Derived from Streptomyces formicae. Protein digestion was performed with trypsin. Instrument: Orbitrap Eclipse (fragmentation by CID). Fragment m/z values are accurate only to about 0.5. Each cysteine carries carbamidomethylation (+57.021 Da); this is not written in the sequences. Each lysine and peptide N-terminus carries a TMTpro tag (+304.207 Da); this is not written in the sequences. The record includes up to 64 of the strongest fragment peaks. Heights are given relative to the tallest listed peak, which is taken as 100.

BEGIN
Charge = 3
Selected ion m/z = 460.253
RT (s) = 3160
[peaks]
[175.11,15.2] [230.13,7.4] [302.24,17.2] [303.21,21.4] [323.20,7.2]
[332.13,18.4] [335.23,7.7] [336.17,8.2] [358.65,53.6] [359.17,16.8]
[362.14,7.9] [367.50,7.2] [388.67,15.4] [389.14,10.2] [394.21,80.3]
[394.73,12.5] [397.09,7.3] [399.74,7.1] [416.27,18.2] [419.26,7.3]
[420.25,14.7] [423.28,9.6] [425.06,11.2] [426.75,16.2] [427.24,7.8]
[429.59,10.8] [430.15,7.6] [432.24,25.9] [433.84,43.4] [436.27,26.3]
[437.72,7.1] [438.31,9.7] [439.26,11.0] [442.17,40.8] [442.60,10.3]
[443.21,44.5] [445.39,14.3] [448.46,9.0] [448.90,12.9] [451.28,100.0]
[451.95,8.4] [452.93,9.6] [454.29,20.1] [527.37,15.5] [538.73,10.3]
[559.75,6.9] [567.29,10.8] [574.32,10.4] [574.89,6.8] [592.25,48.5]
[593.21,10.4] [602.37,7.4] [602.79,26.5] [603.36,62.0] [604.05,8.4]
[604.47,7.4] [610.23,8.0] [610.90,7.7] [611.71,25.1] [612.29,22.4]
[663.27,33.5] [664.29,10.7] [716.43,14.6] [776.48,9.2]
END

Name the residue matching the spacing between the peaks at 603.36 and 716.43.
Difference 113.07, in line with leucine or isoleucine (L/I) (residue mass 113.08).

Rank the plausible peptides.
GAAVLAECGAR
How sure: almost certain, 98%

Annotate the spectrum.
{"y1": 175.11, "y3": 303.21, "y5": 592.25, "y6": 663.27, "y6++": 332.13, "y7": 776.48, "y7++": 388.67, "y8++": 438.31, "b1": 362.14, "b4": 603.36, "b5": 716.43, "b5++": 358.65, "b6++": 394.21, "b8++": 538.73, "b9++": 567.29, "b10++": 602.79, "y6-H2O++": 323.20, "parent-H2O+++": 454.29, "y5 iso1": 593.21, "y6 iso1": 664.29}